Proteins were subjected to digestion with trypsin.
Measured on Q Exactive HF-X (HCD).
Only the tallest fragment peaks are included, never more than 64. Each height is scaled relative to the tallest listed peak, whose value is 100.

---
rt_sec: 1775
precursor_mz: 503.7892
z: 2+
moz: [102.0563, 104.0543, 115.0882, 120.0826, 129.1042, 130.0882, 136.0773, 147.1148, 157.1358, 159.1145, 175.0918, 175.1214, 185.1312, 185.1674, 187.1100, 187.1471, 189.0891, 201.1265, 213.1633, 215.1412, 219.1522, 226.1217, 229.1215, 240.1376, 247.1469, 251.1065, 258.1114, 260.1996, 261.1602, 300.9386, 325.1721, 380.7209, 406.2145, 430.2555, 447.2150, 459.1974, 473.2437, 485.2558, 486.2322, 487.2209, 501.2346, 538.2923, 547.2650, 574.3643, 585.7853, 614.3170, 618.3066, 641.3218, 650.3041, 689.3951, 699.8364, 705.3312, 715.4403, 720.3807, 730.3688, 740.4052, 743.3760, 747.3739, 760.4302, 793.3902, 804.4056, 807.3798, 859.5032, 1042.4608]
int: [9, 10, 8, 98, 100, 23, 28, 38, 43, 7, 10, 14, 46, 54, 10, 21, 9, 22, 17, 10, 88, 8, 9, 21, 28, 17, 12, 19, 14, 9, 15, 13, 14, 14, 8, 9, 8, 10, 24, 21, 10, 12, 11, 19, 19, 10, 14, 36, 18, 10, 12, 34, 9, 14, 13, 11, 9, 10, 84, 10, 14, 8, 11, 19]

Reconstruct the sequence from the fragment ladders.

The 2+ precursor ion, m/z 503.7892, has neutral mass 1005.564 Da.

The y ladder begins at 19.018 (water plus a proton) and is read from the C-terminus:
y1 147.1148: +128.0970 = K
y2 260.1996: +113.0848 = L/I
y(n) 574.3643: +314.1647 = possibly K + W
y(n) 689.3951: +115.0308 = D
y(n) 760.4302: +71.0351 = A
y(n) 859.5032: +99.0730 = V
Remaining mass between the last y ion and MH+: 147.07 = F

b ions, from the N-terminus, starting at a proton (1.007):
b2 247.1469: +246.1396 = possibly F + V
b(n) 747.3739: +500.2270 = residues not identified by this step
Mass difference, last b ion to MH+ minus H2O: 241.19 = possibly K + L/I

Putting the steps together: FVAD{314.1647}LK. This is not a full sequence. Mass does not tell L from I, so L stands for either.

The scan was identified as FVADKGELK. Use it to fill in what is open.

KGE weighs 314.159, for the gap of 314.1647.
The peptide's calculated mass is 1005.549 Da.

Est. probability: 99%
Fragment matches: 102.06: Imm-E | 120.08: Imm-F | 129.10: y1-H2O | 130.09: y1-NH3 | 147.11: y1 | 219.15: a2 | 247.15: b2 | 260.20: y2 | 380.72: y7(2+) | 430.26: y8(2+) | 574.36: y5 | 689.40: y6 | 747.37: b7 | 760.43: y7 | 859.50: y8